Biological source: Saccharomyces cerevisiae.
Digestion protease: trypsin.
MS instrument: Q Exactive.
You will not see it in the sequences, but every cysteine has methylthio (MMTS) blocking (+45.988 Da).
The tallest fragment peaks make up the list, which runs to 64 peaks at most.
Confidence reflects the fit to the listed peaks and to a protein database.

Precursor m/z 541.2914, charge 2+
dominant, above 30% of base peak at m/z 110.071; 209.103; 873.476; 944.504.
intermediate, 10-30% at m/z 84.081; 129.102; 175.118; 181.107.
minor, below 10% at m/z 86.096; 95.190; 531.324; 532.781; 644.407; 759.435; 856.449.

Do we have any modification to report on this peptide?
Modifications to report: none.

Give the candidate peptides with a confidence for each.
HANDIIKDR
Confidence: 99%
Other candidates: n/a

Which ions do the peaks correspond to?
immonium K-NH3 84.081 | immonium L/I 86.096 | immonium H 110.071 | y1 175.118 | a2 181.107 | b2 209.103 | y4 531.324 | precursor-NH3^2+ 532.781 | y5 644.407 | y6 759.435 | y7-NH3 856.449 | y7 873.476

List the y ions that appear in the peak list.
y1, y4, y5, y6 and y7.